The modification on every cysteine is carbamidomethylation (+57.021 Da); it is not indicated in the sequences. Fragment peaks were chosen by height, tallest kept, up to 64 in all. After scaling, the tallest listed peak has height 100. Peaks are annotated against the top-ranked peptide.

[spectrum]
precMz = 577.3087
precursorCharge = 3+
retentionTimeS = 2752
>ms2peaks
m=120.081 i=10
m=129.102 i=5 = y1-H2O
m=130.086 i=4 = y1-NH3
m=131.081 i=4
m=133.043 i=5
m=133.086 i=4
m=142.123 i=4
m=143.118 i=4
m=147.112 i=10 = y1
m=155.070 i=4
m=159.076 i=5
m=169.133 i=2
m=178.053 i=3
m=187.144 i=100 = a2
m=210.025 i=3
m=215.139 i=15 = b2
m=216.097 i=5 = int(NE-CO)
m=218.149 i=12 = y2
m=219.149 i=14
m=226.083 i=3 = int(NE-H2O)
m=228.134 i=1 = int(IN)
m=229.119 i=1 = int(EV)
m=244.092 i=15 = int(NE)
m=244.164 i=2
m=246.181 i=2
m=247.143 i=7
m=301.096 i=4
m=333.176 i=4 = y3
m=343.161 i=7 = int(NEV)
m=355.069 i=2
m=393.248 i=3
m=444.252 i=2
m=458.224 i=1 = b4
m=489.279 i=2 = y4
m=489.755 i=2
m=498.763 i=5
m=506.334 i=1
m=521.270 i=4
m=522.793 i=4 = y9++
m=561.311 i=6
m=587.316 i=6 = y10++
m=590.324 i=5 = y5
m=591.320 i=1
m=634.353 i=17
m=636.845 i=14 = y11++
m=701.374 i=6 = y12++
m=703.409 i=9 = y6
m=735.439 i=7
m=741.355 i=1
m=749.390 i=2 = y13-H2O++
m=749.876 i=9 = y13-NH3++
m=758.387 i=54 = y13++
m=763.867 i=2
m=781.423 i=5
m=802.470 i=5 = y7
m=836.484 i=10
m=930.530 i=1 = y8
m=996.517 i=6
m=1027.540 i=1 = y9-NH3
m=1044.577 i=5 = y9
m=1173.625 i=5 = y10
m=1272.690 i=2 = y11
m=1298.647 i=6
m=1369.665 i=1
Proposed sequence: TINEVENQVLTRDAK (very strong, 99%)
Chemical formula: C72H124N22O27 | Share of listed intensity explained: 66% | Cleavages seen: 13 of 14 | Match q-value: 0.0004 | Order taken from the database: T1-I2

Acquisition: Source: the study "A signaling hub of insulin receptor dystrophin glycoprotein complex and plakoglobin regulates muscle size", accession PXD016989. The biological source of the sample is Mus musculus. The study asks how plakoglobin, the dystrophin glycoprotein complex and the insulin receptor form a signaling assembly that controls mouse skeletal muscle size. Plakoglobin-containing protein complexes from mouse muscle were purified by chromatography (gel filtration, anion exchange or 6His-plakoglobin pull-down), separated by SDS-PAGE and identified by mass spectrometry. Sample details: extract: anion exchange (Resource Q) protein complex fraction, SDS-PAGE lane in-gel digest. Protein cleavage by trypsin. The measurements used Q Exactive as the mass spectrometer and HCD for fragmentation.